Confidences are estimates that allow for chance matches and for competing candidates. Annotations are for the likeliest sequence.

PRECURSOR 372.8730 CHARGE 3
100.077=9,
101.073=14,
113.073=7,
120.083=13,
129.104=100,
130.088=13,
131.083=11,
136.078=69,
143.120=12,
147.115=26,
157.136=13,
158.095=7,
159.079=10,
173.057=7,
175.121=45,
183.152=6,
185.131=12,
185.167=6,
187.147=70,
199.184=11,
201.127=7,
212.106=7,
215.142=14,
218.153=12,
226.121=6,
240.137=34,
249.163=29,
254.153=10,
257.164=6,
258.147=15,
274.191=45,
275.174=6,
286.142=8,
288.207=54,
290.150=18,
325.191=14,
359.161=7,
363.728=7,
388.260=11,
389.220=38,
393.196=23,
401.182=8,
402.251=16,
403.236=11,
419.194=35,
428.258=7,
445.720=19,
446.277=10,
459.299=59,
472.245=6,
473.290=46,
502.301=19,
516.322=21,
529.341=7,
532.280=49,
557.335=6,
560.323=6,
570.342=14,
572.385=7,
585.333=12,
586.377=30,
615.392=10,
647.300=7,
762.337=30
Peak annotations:
158.095,y1-NH3+
175.121,y1+
199.184,a2+
290.150,y2+
401.182,y3-H2O+
419.194,y3+
445.720,y7++
532.280,y4+
557.335,a5+
585.333,b5+
762.337,y6+
Leading candidate: LLKDDIEDR, 99%
PTMs: none
Chemical formula: C47H81N13O18
Monoisotopic mass: 1115.5823 Da
Mass error: +13.3 ppm
Share of listed intensity explained: 19%
Bond coverage: 6 of 8
Species: Carnobacterium maltaromaticum
Neutral mass: 1115.597 Da

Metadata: The protease here was trypsin. Instrument: Q Exactive HF-X (fragmentation by HCD).